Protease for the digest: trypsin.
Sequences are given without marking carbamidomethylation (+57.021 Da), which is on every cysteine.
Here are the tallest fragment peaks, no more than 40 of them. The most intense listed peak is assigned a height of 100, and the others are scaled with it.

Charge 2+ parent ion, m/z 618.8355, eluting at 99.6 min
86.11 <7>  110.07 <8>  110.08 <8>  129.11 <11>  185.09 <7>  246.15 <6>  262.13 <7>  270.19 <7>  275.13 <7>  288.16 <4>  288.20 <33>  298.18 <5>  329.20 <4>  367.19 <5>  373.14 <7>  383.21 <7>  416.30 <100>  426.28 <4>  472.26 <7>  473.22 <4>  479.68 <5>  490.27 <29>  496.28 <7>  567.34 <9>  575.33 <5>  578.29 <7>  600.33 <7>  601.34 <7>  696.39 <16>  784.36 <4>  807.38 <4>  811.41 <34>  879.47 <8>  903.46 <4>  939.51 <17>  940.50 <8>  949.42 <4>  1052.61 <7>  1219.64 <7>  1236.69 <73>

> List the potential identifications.
SPLKDEAIHAR
ID confidence: 99%

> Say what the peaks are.
383.21 -> y3; 567.34 -> y5; 696.39 -> y6; 811.41 -> y7; 939.51 -> y8; 1052.61 -> y9; 575.33 -> y10++; 298.18 -> b3; 426.28 -> b4

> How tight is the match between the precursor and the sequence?
With a calculated m/z of 618.8384, the error comes to -4.7 ppm.

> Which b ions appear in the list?
b3 and b4.

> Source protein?
DNA polymerase III subunit delta (HG562_06120, A0AAE7P4V7, Helicobacter pylori), residues 137 to 147; it is shared, with other genes numbering 4.

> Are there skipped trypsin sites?
1 in total, after K4.